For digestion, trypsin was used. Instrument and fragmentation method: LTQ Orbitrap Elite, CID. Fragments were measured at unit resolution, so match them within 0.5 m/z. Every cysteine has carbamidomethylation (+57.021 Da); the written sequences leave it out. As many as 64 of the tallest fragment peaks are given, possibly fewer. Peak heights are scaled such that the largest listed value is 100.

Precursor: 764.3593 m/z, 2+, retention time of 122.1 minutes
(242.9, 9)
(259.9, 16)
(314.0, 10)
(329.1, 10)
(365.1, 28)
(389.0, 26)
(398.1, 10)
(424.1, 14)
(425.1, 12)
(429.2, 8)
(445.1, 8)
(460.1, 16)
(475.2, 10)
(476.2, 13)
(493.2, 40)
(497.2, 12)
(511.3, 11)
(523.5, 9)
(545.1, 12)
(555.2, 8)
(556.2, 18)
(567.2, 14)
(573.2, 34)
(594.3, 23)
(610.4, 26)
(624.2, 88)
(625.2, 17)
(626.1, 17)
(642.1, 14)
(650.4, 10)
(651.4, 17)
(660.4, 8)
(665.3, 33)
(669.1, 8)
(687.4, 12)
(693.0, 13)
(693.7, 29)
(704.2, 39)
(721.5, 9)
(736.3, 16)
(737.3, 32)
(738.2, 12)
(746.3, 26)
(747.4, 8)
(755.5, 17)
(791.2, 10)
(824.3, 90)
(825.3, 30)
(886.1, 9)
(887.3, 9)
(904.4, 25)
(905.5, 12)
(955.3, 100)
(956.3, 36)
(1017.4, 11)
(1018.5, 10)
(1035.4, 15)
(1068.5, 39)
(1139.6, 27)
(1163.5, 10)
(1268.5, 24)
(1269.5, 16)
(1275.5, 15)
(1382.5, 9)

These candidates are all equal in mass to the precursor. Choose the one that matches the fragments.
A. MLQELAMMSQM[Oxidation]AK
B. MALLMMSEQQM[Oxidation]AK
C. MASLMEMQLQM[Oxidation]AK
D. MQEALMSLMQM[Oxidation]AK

Selected: D, MQEALMSLMQM[Oxidation]AK.

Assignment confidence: 0.99
Marked peaks: 365.1 -> y3 +M[Oxidation]AK; 493.2 -> y4 +Q; 624.2 -> y5 +M; 737.3 -> y6 +L; 824.3 -> y7 +S; 955.3 -> y8 +M; 1068.5 -> y9 +L; 1139.6 -> y10 +A; 1268.5 -> y11 +E; 259.9 -> b2 +MQ; 389.0 -> b3 +E; 460.1 -> b4 +A; 573.2 -> b5 +L; 704.2 -> b6 +M; 791.2 -> b7 +S; 904.4 -> b8 +L; 1035.4 -> b9 +M; 1163.5 -> b10 +Q; 475.2 -> y4-H2O; 476.2 -> y4-NH3; 242.9 -> b2-NH3; 555.2 -> b5-H2O; 556.2 -> b5-NH3; 887.3 -> b8-NH3; 1017.4 -> b9-H2O; 545.1 -> a5; 755.5 -> precursor-H2O^2; 625.2 -> y5 13C; 738.2 -> y6 13C; 825.3 -> y7 13C; 905.5 -> b8 13C; 956.3 -> y8 13C; 1269.5 -> y11 13C